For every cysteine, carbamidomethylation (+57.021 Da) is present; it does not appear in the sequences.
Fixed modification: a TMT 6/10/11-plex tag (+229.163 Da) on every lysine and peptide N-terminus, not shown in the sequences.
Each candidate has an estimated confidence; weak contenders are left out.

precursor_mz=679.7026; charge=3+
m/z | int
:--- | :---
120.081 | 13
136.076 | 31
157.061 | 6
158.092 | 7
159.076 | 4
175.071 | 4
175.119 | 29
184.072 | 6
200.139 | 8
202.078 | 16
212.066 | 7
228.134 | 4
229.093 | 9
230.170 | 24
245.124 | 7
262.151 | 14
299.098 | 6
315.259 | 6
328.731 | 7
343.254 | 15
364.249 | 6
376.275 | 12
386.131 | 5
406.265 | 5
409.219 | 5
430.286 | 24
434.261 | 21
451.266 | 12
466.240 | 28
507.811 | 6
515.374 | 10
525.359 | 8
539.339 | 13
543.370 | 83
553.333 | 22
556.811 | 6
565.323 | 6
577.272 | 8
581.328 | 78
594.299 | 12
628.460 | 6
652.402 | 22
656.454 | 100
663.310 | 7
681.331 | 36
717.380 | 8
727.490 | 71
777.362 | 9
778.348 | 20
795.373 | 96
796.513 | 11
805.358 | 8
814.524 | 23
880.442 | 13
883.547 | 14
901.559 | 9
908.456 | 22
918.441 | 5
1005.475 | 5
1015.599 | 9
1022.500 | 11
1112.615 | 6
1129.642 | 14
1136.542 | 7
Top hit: ISLLASSNNINSQGFSR
Match confidence: 99%
Mods: only the fixed ones
Theoretical neutral mass: 2036.0854 Da
Cleavages seen: 16 of 16
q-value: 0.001
Interpreted peaks: 120.081 is imm F, 157.061 is SS-H2O internal, 158.092 is y1-NH3, 159.076 is AS internal, 175.071 is SS internal, 175.119 is y1, 200.139 is NI-CO internal, 228.134 is NI internal, 229.093 is NN internal, 230.170 is tag ion, 245.124 is y2-NH3, 262.151 is y2, 315.259 is a1, 343.254 is b1, 409.219 is y3, 430.286 is b2, 466.240 is y4, 515.374 is a3, 525.359 is b3-H2O, 543.370 is b3, 577.272 is y5-NH3, 594.299 is y5, 628.460 is a4, 656.454 is b4, 681.331 is y6, 727.490 is b5, 777.362 is y7-H2O, 778.348 is y7-NH3, 795.373 is y7, 796.513 is b6-H2O, 814.524 is b6, 883.547 is b7-H2O, 901.559 is b7, 908.456 is y8, 1005.475 is y9-NH3, 1015.599 is b8, 1022.500 is y9, 1112.615 is b9-NH3, 1129.642 is b9, 1136.542 is y10

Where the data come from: The biological source of the sample is Chryseobacterium sp. P567. Recorded for this sample: strain: WX1; material: cells; time: 24 h; medium: doxycycline degradation medium. Protease used: trypsin. Fragmentation was carried out by HCD, with Orbitrap Exploris 480 as the instrument.